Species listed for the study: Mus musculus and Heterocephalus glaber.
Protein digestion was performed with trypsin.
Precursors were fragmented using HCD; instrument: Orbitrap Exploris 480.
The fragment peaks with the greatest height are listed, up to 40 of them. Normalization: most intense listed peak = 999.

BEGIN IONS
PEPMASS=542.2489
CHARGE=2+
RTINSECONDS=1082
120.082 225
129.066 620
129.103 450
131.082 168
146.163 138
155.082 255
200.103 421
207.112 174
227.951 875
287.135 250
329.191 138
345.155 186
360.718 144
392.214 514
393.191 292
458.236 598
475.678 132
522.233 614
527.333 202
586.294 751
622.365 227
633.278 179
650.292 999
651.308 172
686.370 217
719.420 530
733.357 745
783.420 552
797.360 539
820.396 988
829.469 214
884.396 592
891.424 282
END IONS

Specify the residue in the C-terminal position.
The residue is arginine (R).

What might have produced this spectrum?
- GAASFQEAM[Oxidation]R [99%]

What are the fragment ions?
120.082 = immonium F | 129.066 = b2 | 200.103 = b3 | 287.135 = b4 | 329.191 = y3-CH4SO | 393.191 = y3 | 458.236 = y4-CH4SO | 522.233 = y4 | 586.294 = y5-CH4SO | 650.292 = y5 | 797.360 = y6 | 820.396 = y7-CH4SO | 884.396 = y7

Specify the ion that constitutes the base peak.
The peak at m/z 650.292 comes from y5, that is, the last 5 residues (QEAMR), charge 1+.

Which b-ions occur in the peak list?
b2, b3 and b4.

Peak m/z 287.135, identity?
Ion: b4. m/z: 287.135. Corresponds to the first 4 residues (GAAS), charge 1+.